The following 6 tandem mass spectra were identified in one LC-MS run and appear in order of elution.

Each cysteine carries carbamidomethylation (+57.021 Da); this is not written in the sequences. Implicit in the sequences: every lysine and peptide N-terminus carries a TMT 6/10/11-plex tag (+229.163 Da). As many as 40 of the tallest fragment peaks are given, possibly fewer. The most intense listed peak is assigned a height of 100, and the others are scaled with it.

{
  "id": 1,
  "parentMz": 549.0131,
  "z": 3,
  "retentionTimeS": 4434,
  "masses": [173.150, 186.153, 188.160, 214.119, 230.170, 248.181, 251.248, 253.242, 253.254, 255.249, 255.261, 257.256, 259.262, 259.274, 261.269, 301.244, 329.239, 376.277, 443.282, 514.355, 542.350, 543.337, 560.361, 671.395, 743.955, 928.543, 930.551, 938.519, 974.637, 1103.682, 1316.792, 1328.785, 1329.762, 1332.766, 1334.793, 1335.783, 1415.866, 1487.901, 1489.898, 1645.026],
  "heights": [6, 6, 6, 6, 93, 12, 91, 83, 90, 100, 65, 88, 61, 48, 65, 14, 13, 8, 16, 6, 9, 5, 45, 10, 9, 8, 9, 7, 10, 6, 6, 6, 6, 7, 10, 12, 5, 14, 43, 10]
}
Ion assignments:
y1 +K	376.277
y3 +PS	560.361
y5 +GK	974.637
y6 +E	1103.682
y8 +NV	1316.792
b1 +V	329.239
b2 +N	443.282
b3 +V	542.350
b4 +E	671.395
b6 2+ +GK	543.337
a1	301.244
a3	514.355
parent	1645.026
intact tag	230.170
Interpretation: VNVEGKPSK, 0.90
Protein match: Obscurin-RhoGEF (MGAL_10B050380, A0A8B6D3Z8)

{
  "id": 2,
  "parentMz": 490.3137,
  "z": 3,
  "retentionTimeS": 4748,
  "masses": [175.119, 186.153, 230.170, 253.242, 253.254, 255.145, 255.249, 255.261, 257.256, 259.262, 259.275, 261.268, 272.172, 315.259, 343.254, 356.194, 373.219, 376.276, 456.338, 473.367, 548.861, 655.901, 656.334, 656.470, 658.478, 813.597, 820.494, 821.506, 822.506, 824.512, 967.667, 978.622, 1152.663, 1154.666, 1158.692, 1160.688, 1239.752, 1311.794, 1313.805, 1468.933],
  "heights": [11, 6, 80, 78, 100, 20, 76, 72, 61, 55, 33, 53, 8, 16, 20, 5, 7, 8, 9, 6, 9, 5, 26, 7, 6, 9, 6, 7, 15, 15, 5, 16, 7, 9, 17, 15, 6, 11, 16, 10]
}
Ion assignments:
y1 +R	175.119
y2 +P	272.172
y3 +T	373.219
y6 +PGE	656.334
b1 +L	343.254
b2 +L	456.338
b3 +K	813.597
b5 +PG	967.667
b6 2+ +E	548.861
y2-NH3	255.145
y3-NH3	356.194
a1	315.259
parent	1468.933
intact tag	230.170
Interpretation: LLKPGETPR, 0.99
Protein match: Membrane-associated progesterone receptor component (MGAL_10B000244, A0A8B6CVA6)

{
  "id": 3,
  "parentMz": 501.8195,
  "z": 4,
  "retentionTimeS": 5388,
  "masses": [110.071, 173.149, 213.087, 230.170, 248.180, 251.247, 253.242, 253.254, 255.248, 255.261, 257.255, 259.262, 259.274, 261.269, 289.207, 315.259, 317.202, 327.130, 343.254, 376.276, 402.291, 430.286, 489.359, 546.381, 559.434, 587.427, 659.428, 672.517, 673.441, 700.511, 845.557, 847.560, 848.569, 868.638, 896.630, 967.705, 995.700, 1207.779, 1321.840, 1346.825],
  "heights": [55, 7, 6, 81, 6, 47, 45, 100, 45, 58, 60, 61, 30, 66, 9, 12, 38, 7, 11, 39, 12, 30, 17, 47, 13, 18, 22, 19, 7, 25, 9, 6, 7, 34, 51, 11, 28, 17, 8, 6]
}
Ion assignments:
y1 +K	376.276
y2 +I	489.359
y3 +G	546.381
b1 +K	587.427
b2 +L	700.511
b4 +PV	896.630
b5 +V	995.700
b7 +PD	1207.779
a1	559.434
a2	672.517
a4	868.638
a5	967.705
int(PDN)	327.130
imm H	110.071
intact tag	230.170
Interpretation: KLPVVPDNHGIK, 0.99
Protein match: Major vault protein (MGAL_10B012467, A0A8B6H6N9)

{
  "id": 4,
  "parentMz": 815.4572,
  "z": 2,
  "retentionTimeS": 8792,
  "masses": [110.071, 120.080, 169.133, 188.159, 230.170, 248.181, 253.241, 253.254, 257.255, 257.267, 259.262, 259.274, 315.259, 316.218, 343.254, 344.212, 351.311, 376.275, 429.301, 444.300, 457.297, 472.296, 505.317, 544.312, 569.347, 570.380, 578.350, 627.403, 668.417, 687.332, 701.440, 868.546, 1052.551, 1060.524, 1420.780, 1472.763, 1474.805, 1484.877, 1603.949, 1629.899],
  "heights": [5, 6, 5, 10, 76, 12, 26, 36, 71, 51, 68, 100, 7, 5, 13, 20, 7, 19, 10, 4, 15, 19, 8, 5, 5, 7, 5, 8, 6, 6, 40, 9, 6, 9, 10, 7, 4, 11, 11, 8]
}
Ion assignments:
y1 +K	376.275
y3 +MA	578.350
y7	1060.524
b1 +N	344.212
b2 +I	457.297
b3 +I	570.380
b4 +G	627.403
b7 +FYD	1052.551
a1	316.218
a2	429.301
parent	1629.899
imm F	120.080
intact tag	230.170
Interpretation: NIIGFYDMAK, 0.90

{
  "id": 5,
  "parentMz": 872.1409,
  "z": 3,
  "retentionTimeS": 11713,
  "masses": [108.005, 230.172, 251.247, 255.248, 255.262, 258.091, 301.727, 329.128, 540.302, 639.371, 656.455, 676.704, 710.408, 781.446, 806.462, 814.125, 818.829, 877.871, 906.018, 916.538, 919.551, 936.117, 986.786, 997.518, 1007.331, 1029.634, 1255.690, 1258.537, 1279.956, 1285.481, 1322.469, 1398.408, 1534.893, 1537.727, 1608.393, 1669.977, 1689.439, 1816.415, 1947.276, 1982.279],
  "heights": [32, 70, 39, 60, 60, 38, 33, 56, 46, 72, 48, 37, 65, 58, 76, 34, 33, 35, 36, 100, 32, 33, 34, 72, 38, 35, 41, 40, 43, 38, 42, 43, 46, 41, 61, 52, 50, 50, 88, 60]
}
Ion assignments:
y5	806.462
y6 +L	919.551
b2 +YF	540.302
b3 +V	639.371
b4 +A	710.408
b5 +A	781.446
b7 +TD	997.518
int(PCA)	329.128
intact tag	230.172
Interpretation: YFVAATDSAVPCAILLDMAK, 0.90
Protein match: glutaminyl-peptide cyclotransferase (MGAL_10B008203, A0A8B6DG82)

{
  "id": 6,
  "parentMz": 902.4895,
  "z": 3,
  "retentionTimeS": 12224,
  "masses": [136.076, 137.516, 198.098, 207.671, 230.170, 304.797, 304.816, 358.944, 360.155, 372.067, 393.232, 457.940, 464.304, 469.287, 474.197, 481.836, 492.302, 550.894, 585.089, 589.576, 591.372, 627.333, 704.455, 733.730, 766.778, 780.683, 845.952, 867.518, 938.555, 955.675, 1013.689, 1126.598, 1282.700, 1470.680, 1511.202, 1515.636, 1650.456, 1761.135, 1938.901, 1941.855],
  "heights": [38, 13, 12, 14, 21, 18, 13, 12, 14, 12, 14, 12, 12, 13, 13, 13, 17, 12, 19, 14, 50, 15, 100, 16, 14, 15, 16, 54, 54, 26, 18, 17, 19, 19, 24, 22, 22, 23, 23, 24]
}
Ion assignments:
b1 +Y	393.232
b2 +V	492.302
b3 +V	591.372
b4 +L	704.455
b5 +Y	867.518
b6 +A	938.555
a2	464.304
int(PFD)	360.155
int(PFDN)	474.197
imm Y	136.076
intact tag	230.170
Interpretation: YVVLYAILAPFDNEQSDLIHR, 0.90
Protein match: 26S proteasome regulatory subunit N5 (MGAL_10B047561, A0A8B6H6R5)

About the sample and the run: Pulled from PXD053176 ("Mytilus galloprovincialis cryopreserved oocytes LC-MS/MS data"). Species of origin: Mytilus galloprovincialis. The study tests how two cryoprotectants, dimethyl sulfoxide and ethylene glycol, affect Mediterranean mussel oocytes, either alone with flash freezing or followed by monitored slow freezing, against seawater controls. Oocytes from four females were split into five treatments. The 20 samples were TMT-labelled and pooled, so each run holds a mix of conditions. Experimental condition: material: oocytes; multiplexed conditions: seawater control, DMSO 1.5 M, ethylene glycol 1.5 M, each cryoprotectant with flash freezing or monitored slow freezing; fraction: 7. Proteins were proteolysed with trypsin. Spectra from LTQ Orbitrap Elite.